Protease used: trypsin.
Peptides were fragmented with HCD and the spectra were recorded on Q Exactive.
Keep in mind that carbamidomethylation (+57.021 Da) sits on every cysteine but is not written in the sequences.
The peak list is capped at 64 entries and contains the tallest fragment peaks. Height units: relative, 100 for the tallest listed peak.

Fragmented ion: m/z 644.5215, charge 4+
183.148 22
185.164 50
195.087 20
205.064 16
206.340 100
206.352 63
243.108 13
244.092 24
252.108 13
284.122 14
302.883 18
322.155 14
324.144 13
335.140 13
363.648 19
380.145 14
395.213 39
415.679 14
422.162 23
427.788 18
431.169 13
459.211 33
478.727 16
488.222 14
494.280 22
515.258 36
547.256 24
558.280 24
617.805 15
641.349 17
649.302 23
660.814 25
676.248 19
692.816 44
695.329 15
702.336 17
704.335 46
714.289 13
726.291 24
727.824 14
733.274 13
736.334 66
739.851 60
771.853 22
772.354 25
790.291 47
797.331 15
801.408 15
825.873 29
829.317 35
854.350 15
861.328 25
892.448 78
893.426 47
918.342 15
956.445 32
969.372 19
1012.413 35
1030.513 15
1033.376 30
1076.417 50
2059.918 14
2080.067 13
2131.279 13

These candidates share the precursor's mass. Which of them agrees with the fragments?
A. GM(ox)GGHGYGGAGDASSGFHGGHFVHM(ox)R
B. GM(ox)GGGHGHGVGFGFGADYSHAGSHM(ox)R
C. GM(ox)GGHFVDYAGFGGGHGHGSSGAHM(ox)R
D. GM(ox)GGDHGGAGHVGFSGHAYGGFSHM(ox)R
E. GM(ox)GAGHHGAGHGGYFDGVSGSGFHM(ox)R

A, GM(ox)GGHGYGGAGDASSGFHGGHFVHM(ox)R.

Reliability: 99%
Annotation: 322.155 is y2, 459.211 is y3, 558.280 is y4, 956.445 is y8, 478.727 is y8 2+, 547.256 is y9 2+, 649.302 is y11 2+, 692.816 is y12 2+, 736.334 is y13 2+, 771.853 is y14 2+, 205.064 is b2, 676.248 is b7, 733.274 is b8, 790.291 is b9, 861.328 is b10, 431.169 is b10 2+, 918.342 is b11, 1033.376 is b12, 395.213 is y3-CH4SO, 494.280 is y4-CH4SO, 641.349 is y5-CH4SO, 892.448 is y8-CH4SO, 515.258 is y9-CH4SO 2+, 660.814 is y12-CH4SO 2+, 704.335 is y13-CH4SO 2+, 727.824 is y13-NH3 2+, 739.851 is y14-CH4SO 2+, 726.291 is b9-CH4SO, 797.331 is b10-CH4SO, 422.162 is b10-H2O 2+, 854.350 is b11-CH4SO, 969.372 is b12-CH4SO, 243.108 is internal GGAG, 244.092 is internal AGD, 252.108 is internal GGH, 772.354 is y14 2+ M+1